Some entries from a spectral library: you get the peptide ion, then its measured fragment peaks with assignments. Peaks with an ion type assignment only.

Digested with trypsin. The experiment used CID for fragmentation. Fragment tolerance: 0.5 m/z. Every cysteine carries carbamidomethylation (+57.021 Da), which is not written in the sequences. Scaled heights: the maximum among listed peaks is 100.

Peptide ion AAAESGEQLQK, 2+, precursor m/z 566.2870
- 789.41=100 (y7)
- 702.39=52 (y6)
- 486.43=48 (y9-H2O 2+)
- 790.42=28 (y7 iso1)
- 918.47=21 (y8)
- 985.38=21 (b10)
- 989.50=16 (y9)
- 703.49=12 (y6 iso1)
- 857.43=12 (b9)
- 986.46=12 (b10 iso1)
- 343.23=11 (b4)
- 645.37=10 (y5)
- 430.22=10 (b5)
- 388.35=10 (y3)
- 487.27=10 (b6)
- 919.47=8 (y8 iso1)
- 772.38=8 (y7-NH3)
- 744.27=8 (b8)
- 214.12=8 (b3)
- 616.29=7 (b7)
- 275.19=6 (y2)
- 258.16=6 (y2-NH3)
- 990.51=5 (y9 iso1)
- 900.47=5 (y8-H2O)
- 967.46=5 (b10-H2O)
- 315.26=4 (a4)
- 412.23=4 (b5-H2O)
- 685.41=4 (y6-NH3)
- 858.40=4 (b9 iso1)
- 771.41=4 (y7-H2O)
- 598.22=3 (b7-H2O)
- 972.47=3 (y9-NH3)
- 431.32=3 (b5 iso1)
- 488.35=3 (b6 iso1)
- 971.54=3 (y9-H2O)
- 402.21=3 (a5)
- 773.54=3 (y7-NH3 iso1)
P(correct): 0.99

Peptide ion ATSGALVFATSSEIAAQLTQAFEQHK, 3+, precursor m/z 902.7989
- 1054.36=100 (y19 2+)
- 1103.85=47 (y20 2+)
- 1160.45=27 (y21 2+)
- 980.77=25 (y18 2+)
- 945.25=25 (y17 2+)
- 1268.02=6 (y24 2+)
- 600.33=5 (b7)
- 1195.82=4 (y22 2+)
- 729.40=3 (b8-H2O)
- 1101.78=3 (y9)
- 818.54=3 (b9)
- 747.46=3 (b8)
- 501.28=2 (b6)
- 759.39=2 (y6)
- 819.47=2 (b9 iso1)
- 601.36=1 (b7 iso1)
P(correct): 0.99

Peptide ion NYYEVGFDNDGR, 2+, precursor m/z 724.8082
- 780.33=100 (y7)
- 879.41=41 (y8)
- 1171.47=32 (y10)
- 1008.40=28 (y9)
- 781.32=27 (y7 iso1)
- 570.16=24 (b4)
- 576.23=20 (y5)
- 441.21=17 (b3)
- 880.39=13 (y8 iso1)
- 1172.48=11 (y10 iso1)
- 461.25=10 (y4)
- 1009.37=9 (y9 iso1)
- 553.14=9 (b4-NH3)
- 586.24=9 (y10 2+)
- 250.14=8 (a2)
- 873.40=7 (b7)
- 641.26=7 (a5)
- 577.29=7 (y5 iso1)
- 278.15=6 (b2)
- 571.23=5 (b4 iso1)
- 424.20=4 (b3-NH3)
- 552.21=4 (b4-H2O)
- 232.16=4 (y2)
- 990.48=3 (y9-H2O)
- 423.19=3 (b3-H2O)
P(correct): 0.99